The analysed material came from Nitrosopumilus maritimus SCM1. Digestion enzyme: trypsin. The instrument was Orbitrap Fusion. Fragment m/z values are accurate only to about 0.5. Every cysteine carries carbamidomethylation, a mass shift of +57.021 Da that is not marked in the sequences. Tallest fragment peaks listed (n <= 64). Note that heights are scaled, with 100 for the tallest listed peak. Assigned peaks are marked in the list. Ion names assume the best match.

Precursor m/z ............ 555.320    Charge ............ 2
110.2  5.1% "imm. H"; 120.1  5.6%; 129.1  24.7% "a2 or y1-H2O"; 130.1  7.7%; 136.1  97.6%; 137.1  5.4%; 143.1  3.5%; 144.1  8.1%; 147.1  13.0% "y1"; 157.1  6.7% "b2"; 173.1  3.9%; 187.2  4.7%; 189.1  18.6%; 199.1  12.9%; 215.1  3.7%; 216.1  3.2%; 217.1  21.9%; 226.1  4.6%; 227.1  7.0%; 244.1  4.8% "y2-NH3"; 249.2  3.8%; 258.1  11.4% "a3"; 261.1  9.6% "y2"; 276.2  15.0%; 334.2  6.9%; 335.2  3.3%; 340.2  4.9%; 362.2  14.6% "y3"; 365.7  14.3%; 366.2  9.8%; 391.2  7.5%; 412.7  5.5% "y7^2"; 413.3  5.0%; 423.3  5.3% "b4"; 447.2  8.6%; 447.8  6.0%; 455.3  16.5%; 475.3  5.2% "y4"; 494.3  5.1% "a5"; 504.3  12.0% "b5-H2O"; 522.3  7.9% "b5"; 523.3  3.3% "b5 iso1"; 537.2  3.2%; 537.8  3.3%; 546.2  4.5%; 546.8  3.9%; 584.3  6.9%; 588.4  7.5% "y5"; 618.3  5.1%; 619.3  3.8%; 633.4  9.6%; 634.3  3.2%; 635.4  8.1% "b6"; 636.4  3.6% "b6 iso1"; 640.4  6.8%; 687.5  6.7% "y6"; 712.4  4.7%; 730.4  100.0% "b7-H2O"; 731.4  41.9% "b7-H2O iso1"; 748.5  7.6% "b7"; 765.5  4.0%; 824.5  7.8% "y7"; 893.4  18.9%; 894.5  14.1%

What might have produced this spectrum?
GVEHVLLTNK
ID confidence: 0.99

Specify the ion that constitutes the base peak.
The annotation at m/z 730.4 is b7-H2O, which stands for the first 7 residues (GVEHVLL), charge 1+ after loss of water.